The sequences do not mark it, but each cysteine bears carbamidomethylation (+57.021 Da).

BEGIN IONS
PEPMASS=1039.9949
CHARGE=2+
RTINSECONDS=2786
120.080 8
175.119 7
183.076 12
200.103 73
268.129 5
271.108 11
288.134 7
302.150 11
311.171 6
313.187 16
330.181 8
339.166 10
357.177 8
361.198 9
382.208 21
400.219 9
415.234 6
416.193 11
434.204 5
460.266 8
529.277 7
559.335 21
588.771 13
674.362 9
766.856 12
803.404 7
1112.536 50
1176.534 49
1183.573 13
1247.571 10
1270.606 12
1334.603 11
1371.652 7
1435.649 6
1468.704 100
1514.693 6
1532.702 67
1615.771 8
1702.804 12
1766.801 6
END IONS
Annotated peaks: y1 at 175.12 | y2 at 361.20 | y3 at 460.27 | y4 at 559.34 | y5 at 674.36 | y6 at 803.40 | y9 at 1176.53 | y9++ at 588.77 | y10 at 1247.57 | y11 at 1334.60 | y12 at 1435.65 | y13 at 1532.70 | y13++ at 766.86 | y15 at 1766.80 | b2 at 200.10 | b3 at 313.19 | b4 at 400.22 | y9-CH4SO at 1112.54 | y10-CH4SO at 1183.57 | y11-CH4SO at 1270.61 | y12-CH4SO at 1371.65 | y13-CH4SO at 1468.70 | y13-H2O at 1514.69 | y14-CH4SO at 1615.77 | y15-CH4SO at 1702.80 | b2-NH3 at 183.08 | b4-H2O at 382.21 | b5-H2O at 529.28 | internal PTSA at 357.18 | immonium F at 120.08
Match: AQISFPTSAPM[Oxidation]EEDVVWR
ID confidence: 99%
Formula: C92H139N23O30S
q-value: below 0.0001
Precursor neutral mass: 2077.975 Da
Order not shown by the fragments: A1-Q2, P10-E12

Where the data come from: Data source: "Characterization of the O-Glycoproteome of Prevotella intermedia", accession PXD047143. Material from Prevotella intermedia ATCC 25611 = DSM 20706 was analysed. Sample conditions: strain: ATCC 25611. For digestion, trypsin was used. Mass spectrometer: Orbitrap Fusion Lumos.